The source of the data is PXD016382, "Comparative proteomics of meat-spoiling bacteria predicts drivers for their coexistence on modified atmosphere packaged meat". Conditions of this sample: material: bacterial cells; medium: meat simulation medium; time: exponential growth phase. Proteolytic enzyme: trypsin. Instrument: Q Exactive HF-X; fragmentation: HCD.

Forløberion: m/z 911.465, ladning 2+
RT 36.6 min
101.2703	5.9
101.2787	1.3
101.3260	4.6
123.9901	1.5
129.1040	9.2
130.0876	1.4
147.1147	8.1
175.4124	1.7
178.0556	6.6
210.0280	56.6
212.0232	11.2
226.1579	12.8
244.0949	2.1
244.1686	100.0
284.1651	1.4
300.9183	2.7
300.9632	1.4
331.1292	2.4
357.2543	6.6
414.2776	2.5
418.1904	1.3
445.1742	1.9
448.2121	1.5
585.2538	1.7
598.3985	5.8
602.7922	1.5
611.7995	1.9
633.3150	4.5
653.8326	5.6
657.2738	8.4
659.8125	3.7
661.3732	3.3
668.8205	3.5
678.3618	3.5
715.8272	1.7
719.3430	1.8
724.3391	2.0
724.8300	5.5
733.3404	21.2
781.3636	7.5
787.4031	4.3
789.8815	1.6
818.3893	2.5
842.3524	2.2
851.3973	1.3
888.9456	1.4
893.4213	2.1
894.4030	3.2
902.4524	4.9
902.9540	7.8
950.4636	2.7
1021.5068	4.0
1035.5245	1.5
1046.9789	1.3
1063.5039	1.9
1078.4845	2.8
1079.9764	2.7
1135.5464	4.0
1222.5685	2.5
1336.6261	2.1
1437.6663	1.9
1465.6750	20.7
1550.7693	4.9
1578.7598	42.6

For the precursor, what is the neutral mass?
1820.915 Da. Working: subtract the proton mass 1.00728 from the m/z, then multiply by 2.

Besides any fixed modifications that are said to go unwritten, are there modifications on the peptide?
No, none.

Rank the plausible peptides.
LSTVDRDYANSNEIPK
Match probability: 99%

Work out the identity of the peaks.
147.1147 -> y1; 244.1686 -> y2; 357.2543 -> y3; 1035.5245 -> y9; 653.8326 -> y11++; 787.4031 -> b7; 950.4636 -> b8; 1021.5068 -> b9; 1135.5464 -> b10; 611.7995 -> b11++; 1336.6261 -> b12; 668.8205 -> b12++; 1465.6750 -> b13; 733.3404 -> b13++; 1578.7598 -> b14; 789.8815 -> b14++; 129.1040 -> y1-H2O; 130.0876 -> y1-NH3; 226.1579 -> y2-H2O; 284.1651 -> b3-H2O; 602.7922 -> b11-H2O++; 659.8125 -> b12-H2O++; 724.3391 -> b13-H2O++; 724.8300 -> b13-NH3++; 781.3636 -> b14-NH3++; 1550.7693 -> a14; 902.4524 -> prec-H2O++; 902.9540 -> prec-NH3++; 244.0949 -> NE internal; 331.1292 -> SNE internal; 445.1742 -> NSNE internal

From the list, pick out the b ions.
b7, b8, b9, b10, b11, b12, b13 and b14.

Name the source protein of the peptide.
Penicillin-binding protein (KII88_04440, A0AB35FZD1, Leuconostoc gelidum), residues 103 to 118; it is shared, with other genes numbering 2.

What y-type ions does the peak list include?
y1, y2, y3, y9 and y11.

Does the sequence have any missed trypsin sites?
Missed after R6; count 1.